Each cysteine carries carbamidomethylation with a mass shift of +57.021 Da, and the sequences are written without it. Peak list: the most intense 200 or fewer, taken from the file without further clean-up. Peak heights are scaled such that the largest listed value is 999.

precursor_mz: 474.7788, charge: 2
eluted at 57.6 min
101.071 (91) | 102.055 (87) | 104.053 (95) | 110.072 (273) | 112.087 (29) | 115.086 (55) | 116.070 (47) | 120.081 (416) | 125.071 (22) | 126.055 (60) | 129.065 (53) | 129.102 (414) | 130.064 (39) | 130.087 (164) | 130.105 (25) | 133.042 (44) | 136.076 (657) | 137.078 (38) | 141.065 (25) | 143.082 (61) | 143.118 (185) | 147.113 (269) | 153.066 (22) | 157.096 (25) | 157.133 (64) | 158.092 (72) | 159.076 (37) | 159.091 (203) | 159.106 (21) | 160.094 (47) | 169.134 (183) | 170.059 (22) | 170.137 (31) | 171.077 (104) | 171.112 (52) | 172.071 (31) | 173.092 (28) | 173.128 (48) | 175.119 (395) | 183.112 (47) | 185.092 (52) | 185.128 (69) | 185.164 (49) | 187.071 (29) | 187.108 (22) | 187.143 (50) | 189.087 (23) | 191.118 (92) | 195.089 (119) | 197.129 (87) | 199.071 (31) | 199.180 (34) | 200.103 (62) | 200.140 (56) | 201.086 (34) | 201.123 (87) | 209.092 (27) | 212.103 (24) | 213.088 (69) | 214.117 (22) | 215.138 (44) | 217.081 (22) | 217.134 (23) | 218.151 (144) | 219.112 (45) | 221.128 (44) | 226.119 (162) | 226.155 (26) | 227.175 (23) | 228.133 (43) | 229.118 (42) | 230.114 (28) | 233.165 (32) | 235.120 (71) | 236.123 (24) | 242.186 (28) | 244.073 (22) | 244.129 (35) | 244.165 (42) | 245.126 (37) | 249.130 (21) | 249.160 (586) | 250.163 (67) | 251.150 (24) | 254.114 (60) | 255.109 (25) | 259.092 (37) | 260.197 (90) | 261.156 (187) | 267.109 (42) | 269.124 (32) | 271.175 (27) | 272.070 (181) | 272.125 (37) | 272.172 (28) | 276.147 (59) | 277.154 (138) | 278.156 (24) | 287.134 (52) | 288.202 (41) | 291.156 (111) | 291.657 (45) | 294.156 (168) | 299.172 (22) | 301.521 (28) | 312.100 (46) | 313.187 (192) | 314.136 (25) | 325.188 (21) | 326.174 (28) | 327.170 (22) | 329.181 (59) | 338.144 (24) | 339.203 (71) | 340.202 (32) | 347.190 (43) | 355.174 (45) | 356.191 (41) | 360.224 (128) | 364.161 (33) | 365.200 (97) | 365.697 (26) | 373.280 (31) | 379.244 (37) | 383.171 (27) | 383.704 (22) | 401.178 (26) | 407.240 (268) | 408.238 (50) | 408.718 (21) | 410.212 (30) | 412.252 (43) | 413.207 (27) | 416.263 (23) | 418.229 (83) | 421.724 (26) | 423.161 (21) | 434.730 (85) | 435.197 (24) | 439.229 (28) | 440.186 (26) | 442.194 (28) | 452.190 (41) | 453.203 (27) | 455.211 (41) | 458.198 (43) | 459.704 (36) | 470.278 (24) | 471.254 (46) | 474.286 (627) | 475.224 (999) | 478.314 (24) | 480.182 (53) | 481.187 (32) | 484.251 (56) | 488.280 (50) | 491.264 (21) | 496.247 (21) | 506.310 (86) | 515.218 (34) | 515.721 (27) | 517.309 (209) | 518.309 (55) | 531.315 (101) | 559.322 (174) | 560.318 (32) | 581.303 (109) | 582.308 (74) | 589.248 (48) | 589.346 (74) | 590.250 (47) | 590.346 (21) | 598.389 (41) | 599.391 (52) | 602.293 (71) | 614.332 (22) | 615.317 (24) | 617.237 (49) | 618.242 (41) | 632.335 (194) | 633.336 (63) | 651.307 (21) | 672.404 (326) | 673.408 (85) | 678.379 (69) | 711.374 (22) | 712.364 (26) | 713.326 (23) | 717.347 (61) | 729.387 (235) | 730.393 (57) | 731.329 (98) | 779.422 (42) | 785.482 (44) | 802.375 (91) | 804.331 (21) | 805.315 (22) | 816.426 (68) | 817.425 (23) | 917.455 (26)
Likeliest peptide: YIIAQVNK, probability 0.99
PTMs: none
Formula: C44H73N11O12
Monoisotopic mass: 947.5440 Da
Precursor error: -1.0 ppm
Share of listed intensity explained: 24%
Bonds covered: 7 of 7
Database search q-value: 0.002
Protein match: Acetyl-CoA hydrolase (DPMN_118906, A0A9D4JRH9)
Protein positions: 183-190
Neutral mass: 947.543 Da
Fragment matches:
147.113  y1
261.156  y2
360.224  y3
488.280  y4
559.322  y5
672.404  y6
785.482  y7
277.154  b2
129.102  y1-H2O
130.087  y1-NH3
244.129  y2-NH3
471.254  y4-NH3
249.160  a2
299.172  AQV internal
313.187  IAQ internal
412.252  IAQV internal
101.071  imm. Q
136.076  imm. Y
130.105  y1-H2O M+1
137.078  imm. Y M+1
250.163  a2 M+1
278.156  b2 M+1
673.408  y6 M+1

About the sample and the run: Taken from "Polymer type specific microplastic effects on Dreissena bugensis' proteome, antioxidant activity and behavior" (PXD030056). The biological material was derived from Dreissena rostriformis bugensis. Sample details: material: digestive gland. The proteins were cleaved with trypsin. Mass spectrometer: Q Exactive HF-X.